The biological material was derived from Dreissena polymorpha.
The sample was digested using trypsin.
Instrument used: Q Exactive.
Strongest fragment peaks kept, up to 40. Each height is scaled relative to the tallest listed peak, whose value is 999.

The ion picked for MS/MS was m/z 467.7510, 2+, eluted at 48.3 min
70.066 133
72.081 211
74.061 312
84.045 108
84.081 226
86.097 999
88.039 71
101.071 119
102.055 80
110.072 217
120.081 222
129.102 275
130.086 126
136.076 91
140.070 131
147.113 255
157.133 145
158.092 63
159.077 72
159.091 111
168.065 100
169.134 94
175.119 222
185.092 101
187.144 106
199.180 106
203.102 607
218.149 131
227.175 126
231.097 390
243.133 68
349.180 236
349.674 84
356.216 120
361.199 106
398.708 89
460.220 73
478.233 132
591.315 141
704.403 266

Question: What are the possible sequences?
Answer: TELLEMAK
Assignment confidence: very strong, 99%

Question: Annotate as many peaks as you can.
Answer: 74.061 (a1); 84.045 (E-H2O immonium); 84.081 (K-NH3 immonium); 86.097 (L/I immonium); 102.055 (E immonium); 129.102 (y1-H2O); 130.086 (y1-NH3); 147.113 (y1); 199.180 (int LL-CO); 203.102 (a2); 218.149 (y2); 227.175 (int LL); 231.097 (b2); 243.133 (int EL); 356.216 (int ELL); 460.220 (y4-H2O); 478.233 (y4); 591.315 (y5); 704.403 (y6)

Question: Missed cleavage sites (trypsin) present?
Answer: No missed sites.

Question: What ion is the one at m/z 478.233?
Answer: The ion y4 accounts for m/z 478.233: the last 4 residues (EMAK), charge 1+.

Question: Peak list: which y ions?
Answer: y1, y2, y4, y5 and y6.

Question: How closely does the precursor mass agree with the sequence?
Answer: The theoretical m/z is 467.7493, which gives an error of +3.6 ppm.